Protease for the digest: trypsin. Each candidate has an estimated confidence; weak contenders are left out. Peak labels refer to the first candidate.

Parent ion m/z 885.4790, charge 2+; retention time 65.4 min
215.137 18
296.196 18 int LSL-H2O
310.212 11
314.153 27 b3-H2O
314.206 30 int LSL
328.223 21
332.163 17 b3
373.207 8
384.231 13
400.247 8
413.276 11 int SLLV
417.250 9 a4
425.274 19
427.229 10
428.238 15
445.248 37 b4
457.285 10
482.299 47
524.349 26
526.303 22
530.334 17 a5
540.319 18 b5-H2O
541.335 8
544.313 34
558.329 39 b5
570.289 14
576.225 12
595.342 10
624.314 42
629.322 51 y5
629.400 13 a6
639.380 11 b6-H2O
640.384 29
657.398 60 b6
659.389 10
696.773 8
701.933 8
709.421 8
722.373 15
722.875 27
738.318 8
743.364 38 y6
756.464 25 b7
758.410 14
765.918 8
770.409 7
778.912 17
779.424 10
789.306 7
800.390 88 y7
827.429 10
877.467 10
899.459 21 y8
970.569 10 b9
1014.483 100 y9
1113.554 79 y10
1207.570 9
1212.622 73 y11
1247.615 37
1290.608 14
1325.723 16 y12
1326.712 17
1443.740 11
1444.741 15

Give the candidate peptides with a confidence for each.
MLSLLVVDVGNPEEVR
Match probability: 99%

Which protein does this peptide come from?
Gem-associated protein 4 (GEMIN4, P57678), residues 832 to 847.